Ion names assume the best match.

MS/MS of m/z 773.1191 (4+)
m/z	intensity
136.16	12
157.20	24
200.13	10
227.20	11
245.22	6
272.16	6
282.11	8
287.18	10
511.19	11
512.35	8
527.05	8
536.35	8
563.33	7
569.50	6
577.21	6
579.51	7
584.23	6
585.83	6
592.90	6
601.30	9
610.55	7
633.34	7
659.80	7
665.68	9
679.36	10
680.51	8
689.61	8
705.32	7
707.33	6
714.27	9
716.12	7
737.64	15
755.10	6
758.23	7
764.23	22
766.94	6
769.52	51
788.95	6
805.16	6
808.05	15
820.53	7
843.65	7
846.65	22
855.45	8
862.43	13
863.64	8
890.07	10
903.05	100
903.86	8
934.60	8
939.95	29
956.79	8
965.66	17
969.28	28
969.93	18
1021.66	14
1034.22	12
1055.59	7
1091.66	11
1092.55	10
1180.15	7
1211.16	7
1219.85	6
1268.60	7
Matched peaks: y9 = 1021.66; y9^2+ = 511.19; y12^2+ +QAH = 679.36; y16^2+ = 965.66; y17^2+ +H = 1034.22; y20^3+ +PAA = 769.52; y21^2+ +D = 1211.16; y22^2+ +D = 1268.60; y24^3+ +GL = 903.05; y26^3+ +AQ = 969.28; b6-H2O = 536.35; b10-H2O = 934.60; a2 or y1-H2O = 157.20
Sequences that fit:
#1 AIAQGLDDPAAHWQEEQAHPTDTHPPTR 90%
Modifications: none
Molecular formula: C133H197N41O45
Calculated monoisotopic mass: 3088.4387 Da
Error: +2.8 ppm
Backbone bonds with an ion: 9 of 27
Neutral mass: 3088.447 Da

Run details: Organism: Methylorubrum extorquens PA1. Sample details: strain: PA1; material: bacterial cells. Proteolytic enzyme: trypsin. These are HCD spectra acquired on Orbitrap Fusion. Fragment masses are of low resolution, good to about 0.5 m/z.